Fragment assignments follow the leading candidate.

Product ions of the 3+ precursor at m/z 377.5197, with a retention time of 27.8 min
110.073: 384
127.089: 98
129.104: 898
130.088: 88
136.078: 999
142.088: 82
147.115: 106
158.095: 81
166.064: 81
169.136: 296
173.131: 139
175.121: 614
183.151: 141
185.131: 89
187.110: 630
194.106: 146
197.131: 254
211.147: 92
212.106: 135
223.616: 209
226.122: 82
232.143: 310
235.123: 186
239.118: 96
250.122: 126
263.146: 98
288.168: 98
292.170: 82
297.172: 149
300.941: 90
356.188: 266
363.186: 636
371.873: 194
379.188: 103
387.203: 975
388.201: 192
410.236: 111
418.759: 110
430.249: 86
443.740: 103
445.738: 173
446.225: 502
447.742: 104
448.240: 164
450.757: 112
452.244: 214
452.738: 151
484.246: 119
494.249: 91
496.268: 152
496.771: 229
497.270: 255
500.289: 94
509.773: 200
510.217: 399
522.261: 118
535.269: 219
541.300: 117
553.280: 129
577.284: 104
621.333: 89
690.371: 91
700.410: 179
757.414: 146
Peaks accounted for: 175.121 y1, 232.143 y2, 363.186 y3, 484.246 y8++, 292.170 b2, 522.261 b4, 621.333 b5, 158.095 y1-NH3, 446.225 y4-CH4SO, 452.244 y8-CH4SO++, 356.188 precursor-CH4SO+++, 136.078 imm Y
Possible identities:
#1 YKETVM(ox)MGR (high)
Chemical formula: C47H79N13O15S2
Monoisotopic mass: 1129.5260 Da
Precursor mass error: +10.0 ppm
Share of listed intensity explained: 29%
Neutral mass: 1129.537 Da
Order taken from the database: E3-T4

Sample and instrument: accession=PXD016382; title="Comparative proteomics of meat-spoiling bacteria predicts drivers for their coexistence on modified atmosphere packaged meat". Proteolytic enzyme: trypsin. Spectra from Q Exactive HF-X, fragmentation method HCD.